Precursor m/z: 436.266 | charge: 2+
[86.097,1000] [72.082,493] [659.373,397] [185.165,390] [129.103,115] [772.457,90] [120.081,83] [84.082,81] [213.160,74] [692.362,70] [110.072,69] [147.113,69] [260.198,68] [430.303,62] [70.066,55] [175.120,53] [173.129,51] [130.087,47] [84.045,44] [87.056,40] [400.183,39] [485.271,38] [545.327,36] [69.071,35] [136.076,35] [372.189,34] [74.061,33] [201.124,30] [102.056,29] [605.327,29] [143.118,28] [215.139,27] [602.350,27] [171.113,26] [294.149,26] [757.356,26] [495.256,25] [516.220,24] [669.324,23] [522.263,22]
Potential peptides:
1. VLGGN[Deamidated]GLLK | 99%
Molecular formula: C39H70N10O12; Matched intensity: 76%; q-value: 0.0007; Observed mass: 870.517 Da; Residues whose order the peaks leave open: G6-L7
Ions assigned: 72.082 [immonium V], 84.082 [immonium K-NH3], 86.097 [immonium L/I], 129.103 [y1-H2O], 130.087 [y1-NH3], 143.118 [internal LG-CO], 147.113 [y1], 171.113 [internal LG], 185.165 [a2], 213.160 [b2], 260.198 [y2], 430.303 [y4], 545.327 [y5], 602.350 [y6], 659.373 [y7], 772.457 [y8]

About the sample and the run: The origin of the sample is Enterobacter cloacae. The digesting enzyme was trypsin. Mass spectrometer: Q Exactive Plus. Processing: isotope clusters collapsed and converted to charge 1; other peaks left as measured.